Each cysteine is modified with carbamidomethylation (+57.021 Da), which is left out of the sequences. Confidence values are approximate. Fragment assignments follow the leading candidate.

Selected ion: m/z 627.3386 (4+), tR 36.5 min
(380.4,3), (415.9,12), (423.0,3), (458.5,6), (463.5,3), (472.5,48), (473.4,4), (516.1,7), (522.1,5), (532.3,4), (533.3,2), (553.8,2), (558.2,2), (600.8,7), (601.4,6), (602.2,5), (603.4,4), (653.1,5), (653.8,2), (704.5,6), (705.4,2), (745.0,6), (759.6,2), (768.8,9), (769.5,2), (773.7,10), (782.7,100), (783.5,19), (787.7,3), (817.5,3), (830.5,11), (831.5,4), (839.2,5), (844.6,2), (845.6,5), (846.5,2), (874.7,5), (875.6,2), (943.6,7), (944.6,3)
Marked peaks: 532.3 -> y5, 704.5 -> y7 +TA, 817.5 -> y8 +L, 782.7 -> y16^2, 839.2 -> y17^2 +I, 874.7 -> y18^2 +A, 759.6 -> b7, 830.5 -> b8 +A, 415.9 -> b8^2, 943.6 -> b9 +I, 472.5 -> b9^2, 845.6 -> b17^2, 773.7 -> y16-H2O^2, 533.3 -> y5 isotope, 705.4 -> y7 isotope, 831.5 -> b8 isotope, 944.6 -> b9 isotope
Best hit: SKVPAYLAIPDAGGYSVLTAWAAGK, high, 90%
Formula: C117H180N28O33
Calculated monoisotopic mass: 2505.3268 Da
Mass error: -0.6 ppm
Explained intensity: 68%
Residues whose order the peaks leave open: S1-L7, P10-V17, T19-A20, W21-K25

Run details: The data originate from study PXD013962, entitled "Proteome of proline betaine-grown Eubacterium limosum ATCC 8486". The sample was sourced from Eubacterium limosum. The proteins underwent trypsin digestion. Instrument used: Orbitrap Fusion. Fragments were measured at unit resolution, so match them within 0.5 m/z.